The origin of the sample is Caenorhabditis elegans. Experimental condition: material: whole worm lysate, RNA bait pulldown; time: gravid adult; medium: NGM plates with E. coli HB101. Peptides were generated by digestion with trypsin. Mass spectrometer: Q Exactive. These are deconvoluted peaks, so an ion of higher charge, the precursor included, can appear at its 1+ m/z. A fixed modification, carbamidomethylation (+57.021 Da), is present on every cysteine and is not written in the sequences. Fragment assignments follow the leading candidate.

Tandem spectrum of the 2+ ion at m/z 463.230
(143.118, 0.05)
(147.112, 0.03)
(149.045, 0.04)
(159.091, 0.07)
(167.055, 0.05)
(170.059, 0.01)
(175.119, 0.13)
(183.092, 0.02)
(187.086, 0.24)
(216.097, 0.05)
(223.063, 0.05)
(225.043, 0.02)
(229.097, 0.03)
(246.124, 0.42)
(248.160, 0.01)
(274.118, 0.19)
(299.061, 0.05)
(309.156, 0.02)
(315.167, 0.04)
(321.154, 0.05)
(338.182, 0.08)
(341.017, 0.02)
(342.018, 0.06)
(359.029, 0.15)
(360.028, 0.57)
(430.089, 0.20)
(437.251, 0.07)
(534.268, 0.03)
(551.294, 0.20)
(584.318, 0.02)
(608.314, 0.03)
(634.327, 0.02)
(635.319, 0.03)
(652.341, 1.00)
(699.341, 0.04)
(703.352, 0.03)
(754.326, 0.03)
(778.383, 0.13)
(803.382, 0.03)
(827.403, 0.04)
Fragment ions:
y1 175.119
y2 338.182
y3 437.251
y4 551.294
y5 652.341
b2 274.118
y2-NH3 321.154
y4-NH3 534.268
y5-H2O 634.327
y5-NH3 635.319
a2 246.124
internal-TN 216.097
internal-TNV 315.167
imm. W 159.091
Shortlist:
  SWTNVYR (very high, 99%)
PTMs: none
Calculated mass: 924.4454 Da
Explained intensity: 54%
Cleavages seen: 5 of 6
Source protein: TruB_N domain-containing protein (CELE_Y43B11AR.3, Q9N3X3)
Location: 128-134
Residues the ladder does not order: S1-W2